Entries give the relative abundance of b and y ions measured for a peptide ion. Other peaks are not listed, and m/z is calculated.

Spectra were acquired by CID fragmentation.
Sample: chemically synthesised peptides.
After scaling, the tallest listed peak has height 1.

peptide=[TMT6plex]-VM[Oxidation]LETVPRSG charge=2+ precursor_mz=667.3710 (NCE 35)
319.172, 0.02 <y3> | 329.239, 0.35 <b1> | 416.225, 0.31 <y4> | 476.274, 0.10 <b2> | 503.255, 0.02 <y9^2> | 515.294, 0.12 <y5> | 586.339, 0.52 <b8^2> | 589.358, 0.10 <b3> | 616.341, 1.00 <y6> | 629.855, 0.26 <b9^2>
718.401, 0.39 <b4> | 745.384, 0.15 <y7> | 819.448, 0.18 <b5> | 858.468, 0.16 <y8> | 918.517, 0.53 <b6> | 1005.503, 0.25 <y9> | 1015.570, 0.01 <b7>

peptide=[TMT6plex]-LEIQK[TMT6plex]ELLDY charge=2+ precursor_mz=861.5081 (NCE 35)
343.254, 0.02 <b1> | 472.297, 0.06 <b2> | 535.852, 0.03 <b5^2> | 585.381, 0.02 <b3> | 600.374, 0.19 <b6^2> | 656.916, 0.25 <b7^2> | 713.440, 0.30 <b4> | 770.971, 1.00 <b9^2> | 1009.577, 0.02 <y6> | 1070.697, 0.01 <b5>
1137.635, 0.02 <y7> | 1199.740, 0.01 <b6> | 1250.719, 0.03 <y8> | 1379.762, 0.03 <y9>

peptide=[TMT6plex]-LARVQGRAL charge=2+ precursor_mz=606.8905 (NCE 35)
343.254, 0.17 <b1> | 359.240, 0.02 <y3> | 399.263, 0.07 <b5^2> | 400.248, 0.02 <y7^2> | 414.291, 0.12 <b2> | 416.262, 0.07 <y4> | 427.774, 0.05 <b6^2> | 505.825, 1.00 <b7^2> | 541.343, 0.32 <b8^2> | 544.320, 0.12 <y5>
570.393, 0.20 <b3> | 643.389, 0.29 <y6> | 669.461, 0.07 <b4> | 797.519, 0.07 <b5> | 799.490, 0.05 <y7> | 854.541, 0.20 <b6> | 870.527, 0.07 <y8>

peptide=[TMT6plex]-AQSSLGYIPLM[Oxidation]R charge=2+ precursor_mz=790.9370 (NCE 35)
301.207, 0.33 <b1> | 532.291, 0.67 <y4> | 773.435, 0.33 <b6> | 936.499, 0.33 <b7> | 1049.583, 1.00 <b8>

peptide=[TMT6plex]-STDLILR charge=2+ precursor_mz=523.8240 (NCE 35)
175.119, 0.14 <y1> | 288.203, 0.03 <y2> | 317.202, 0.04 <b1> | 401.287, 0.02 <y3> | 418.250, 0.04 <b2> | 514.371, 1.00 <y4> | 533.277, 0.88 <b3> | 629.398, 0.03 <y5> | 646.361, 0.24 <b4> | 730.446, 0.04 <y6>
759.445, 0.46 <b5> | 872.529, 0.26 <b6>

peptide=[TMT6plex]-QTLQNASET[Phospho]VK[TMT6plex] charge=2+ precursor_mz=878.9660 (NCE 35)
358.229, 0.16 <b1> | 376.276, 0.80 <y1> | 459.276, 0.15 <b2> | 472.239, 0.01 <y6^2> | 475.344, 1.00 <y2> | 529.260, 0.02 <y7^2> | 572.361, 0.21 <b3> | 593.289, 0.01 <y8^2> | 649.831, 0.01 <y9^2> | 656.358, 0.10 <y3>
700.419, 0.32 <b4> | 785.401, 0.10 <y4> | 814.462, 0.62 <b5> | 872.433, 0.01 <y5> | 885.499, 0.24 <b6> | 943.470, 0.13 <y6> | 972.531, 0.12 <b7> | 1057.513, 0.16 <y7> | 1101.574, 0.39 <b8> | 1185.571, 0.40 <y8>
1282.588, 0.02 <b9> | 1298.656, 0.05 <y9> | 1381.656, 0.09 <b10> | 1399.703, 0.10 <y10>

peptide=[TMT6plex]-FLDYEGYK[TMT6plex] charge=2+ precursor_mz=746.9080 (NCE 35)
376.276, 0.02 <y1> | 377.239, 0.21 <b1> | 490.323, 0.14 <b2> | 539.339, 0.14 <y2> | 596.361, 0.01 <y3> | 605.350, 1.00 <b3> | 725.403, 0.04 <y4> | 888.466, 0.81 <y5> | 954.477, 0.09 <b6> | 1003.493, 0.23 <y6>
1116.578, 0.22 <y7> | 1117.540, 0.09 <b7>

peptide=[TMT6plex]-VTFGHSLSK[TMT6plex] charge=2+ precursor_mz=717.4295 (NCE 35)
329.239, 0.23 <b1> | 376.276, 1.00 <y1> | 386.221, 0.10 <b5^2> | 400.745, 0.04 <y5^2> | 429.256, 0.04 <y6^2> | 430.286, 0.21 <b2> | 463.308, 0.36 <y2> | 486.279, 0.02 <b7^2> | 502.790, 0.04 <y7^2> | 529.795, 0.03 <b8^2>
553.314, 0.15 <y8^2> | 576.392, 0.26 <y3> | 577.355, 0.25 <b3> | 634.376, 0.30 <b4> | 663.424, 0.55 <y4> | 771.435, 0.21 <b5> | 800.483, 0.30 <y5> | 857.504, 0.43 <y6> | 858.467, 0.32 <b6> | 971.551, 0.10 <b7>
1004.573, 0.30 <y7> | 1058.583, 0.42 <b8> | 1105.620, 0.55 <y8>

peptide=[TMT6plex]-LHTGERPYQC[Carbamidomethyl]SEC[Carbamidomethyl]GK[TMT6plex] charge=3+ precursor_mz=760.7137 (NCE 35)
297.168, 0.01 <y3^2> | 343.254, 0.14 <b1> | 376.276, 0.05 <y1> | 384.216, 0.02 <b5^2> | 433.297, 0.11 <y2> | 462.267, 0.12 <b6^2> | 480.313, 0.10 <b2> | 485.220, 0.01 <y6^2> | 549.250, 0.02 <y7^2> | 581.361, 0.05 <b3>
592.325, 0.05 <b8^2> | 593.328, 0.26 <y3> | 630.781, 0.02 <y8^2> | 638.382, 0.06 <b4> | 656.354, 0.07 <b9^2> | 679.308, 0.05 <y9^2> | 722.370, 0.13 <y4> | 736.369, 0.03 <b10^2> | 767.425, 0.06 <b5> | 779.885, 0.02 <b11^2>
809.402, 0.12 <y5> | 821.879, 0.04 <y11^2> | 844.407, 0.17 <b12^2> | 850.390, 0.23 <y12^2> | 900.914, 0.34 <y13^2> | 923.526, 0.04 <b6> | 924.422, 0.05 <b13^2> | 952.933, 0.18 <b14^2> | 969.433, 1.00 <y6> | 1097.492, 0.03 <y7>
1260.555, 0.01 <y8> | 1357.608, 0.08 <y9>

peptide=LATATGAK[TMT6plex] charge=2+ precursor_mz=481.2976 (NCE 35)
185.128, 0.06 <b2> | 286.176, 0.09 <b3> | 303.195, 0.06 <y4^2> | 338.713, 0.33 <y5^2> | 357.213, 0.17 <b4> | 376.276, 0.77 <y1> | 389.237, 0.35 <y6^2> | 424.756, 0.17 <y7^2> | 447.313, 0.45 <y2> | 458.261, 0.47 <b5>
504.334, 1.00 <y3> | 515.282, 0.16 <b6> | 586.320, 0.24 <b7> | 605.382, 0.57 <y4> | 676.419, 0.14 <y5> | 777.467, 0.05 <y6> | 848.504, 0.02 <y7>